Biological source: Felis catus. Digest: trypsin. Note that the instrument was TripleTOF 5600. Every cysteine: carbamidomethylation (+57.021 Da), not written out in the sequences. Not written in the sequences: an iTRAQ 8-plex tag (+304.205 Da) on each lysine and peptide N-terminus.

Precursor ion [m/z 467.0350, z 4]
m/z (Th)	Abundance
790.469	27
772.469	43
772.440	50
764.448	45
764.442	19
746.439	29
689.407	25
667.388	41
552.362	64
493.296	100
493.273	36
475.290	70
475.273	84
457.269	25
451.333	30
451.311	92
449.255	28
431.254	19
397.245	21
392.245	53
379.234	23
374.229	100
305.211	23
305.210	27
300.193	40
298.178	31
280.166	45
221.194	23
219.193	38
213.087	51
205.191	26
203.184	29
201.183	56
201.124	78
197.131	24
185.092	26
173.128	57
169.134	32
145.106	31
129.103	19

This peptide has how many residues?
12 residues long.

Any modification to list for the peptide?
None.

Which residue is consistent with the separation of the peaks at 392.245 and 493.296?
The two peaks differ by 101.051; this matches threonine (T), residue mass 101.048.

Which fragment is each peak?
451.311	y1 +K
552.362	y2 +T
667.388	y3 +D
764.448	y4 +P
392.245	b1 +S
493.296	b2 +T
689.407	b4 +PV
790.469	b5 +T
746.439	y4-H2O
475.290	b2-H2O
772.440	b5-H2O
300.193	int VTV
397.245	int PVTV
305.211	tag ion

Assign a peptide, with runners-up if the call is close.
- STPVTVVLPDTK, almost certain

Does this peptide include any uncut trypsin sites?
None.

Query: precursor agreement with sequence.
A theoretical m/z of 467.0355 puts the error at -1.2 ppm.

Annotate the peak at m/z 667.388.
m/z 667.388 is identified as y3, representing the last 3 residues (DTK), charge 1+.

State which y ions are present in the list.
y1, y2, y3 and y4.